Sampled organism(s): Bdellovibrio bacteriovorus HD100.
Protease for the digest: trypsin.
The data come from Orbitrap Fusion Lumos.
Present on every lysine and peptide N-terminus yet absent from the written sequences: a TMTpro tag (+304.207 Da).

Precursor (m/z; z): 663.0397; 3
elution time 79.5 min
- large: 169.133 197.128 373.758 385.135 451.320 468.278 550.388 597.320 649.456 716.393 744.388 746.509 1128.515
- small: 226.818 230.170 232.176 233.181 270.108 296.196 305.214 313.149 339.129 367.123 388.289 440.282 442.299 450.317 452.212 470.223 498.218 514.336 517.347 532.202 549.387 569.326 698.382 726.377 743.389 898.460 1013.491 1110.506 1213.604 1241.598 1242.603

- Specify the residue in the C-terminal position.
  Lysine, i.e. K.

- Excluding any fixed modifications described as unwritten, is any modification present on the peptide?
  No modifications to list.

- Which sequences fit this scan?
  YEFPGDDIPVVK
Match probability: 0.99

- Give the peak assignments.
  451.320 is y1, 550.388 is y2, 649.456 is y3, 746.509 is y4, 373.758 is y4++, 468.278 is b1, 597.320 is b2, 744.388 is b3, 898.460 is b5, 1013.491 is b6, 1128.515 is b7, 1241.598 is b8, 726.377 is b3-H2O, 1110.506 is b7-H2O, 440.282 is a1, 569.326 is a2, 716.393 is a3, 1213.604 is a8, 169.133 is PV-CO internal, 197.128 is PV internal, 270.108 is PGD internal, 296.196 is PVV internal, 385.135 is PGDD internal, 498.218 is PGDDI internal, 305.214 is whole tag, 1242.603 is b8 13C

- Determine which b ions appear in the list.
  b1, b2, b3, b5, b6, b7 and b8.

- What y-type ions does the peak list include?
  y1, y2, y3 and y4.